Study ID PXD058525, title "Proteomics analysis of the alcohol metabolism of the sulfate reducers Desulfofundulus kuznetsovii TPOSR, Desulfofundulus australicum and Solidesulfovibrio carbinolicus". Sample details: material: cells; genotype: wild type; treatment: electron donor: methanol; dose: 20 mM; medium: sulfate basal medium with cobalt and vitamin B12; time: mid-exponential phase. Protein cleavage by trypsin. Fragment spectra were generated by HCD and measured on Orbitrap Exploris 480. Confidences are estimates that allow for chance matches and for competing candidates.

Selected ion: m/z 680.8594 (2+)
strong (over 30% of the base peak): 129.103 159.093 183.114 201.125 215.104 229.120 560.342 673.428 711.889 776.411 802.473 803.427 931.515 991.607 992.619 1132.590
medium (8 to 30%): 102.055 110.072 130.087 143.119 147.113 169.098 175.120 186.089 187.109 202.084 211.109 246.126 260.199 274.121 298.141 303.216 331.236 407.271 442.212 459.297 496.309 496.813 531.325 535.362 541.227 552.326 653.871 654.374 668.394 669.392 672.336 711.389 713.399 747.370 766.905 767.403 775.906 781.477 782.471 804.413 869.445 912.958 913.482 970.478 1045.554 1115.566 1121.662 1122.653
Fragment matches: 147.113 (y1 +K) | 260.199 (y2 +L) | 331.236 (y3 +A) | 459.297 (y4 +Q) | 560.342 (y5 +T) | 673.428 (y6 +L) | 802.473 (y7 +E) | 931.515 (y8 +E) | 1045.554 (y9 +N) | 1132.590 (y10 +S) | 229.120 (b2 +EV) | 129.103 (y1-H2O) | 130.087 (y1-NH3) | 1115.566 (y10-NH3) | 211.109 (b2-H2O) | 298.141 (b3-H2O) | 541.227 (b5-H2O) | 102.055 (a1) | 201.125 (a2) | 672.336 (precursor-NH3++)
Candidate: EVSNEELTQALK (confidence 99%)
Formula: C57H97N15O23; Mass error: +11.8 ppm; Matched intensity: 40%; Observed mass: 1359.704 Da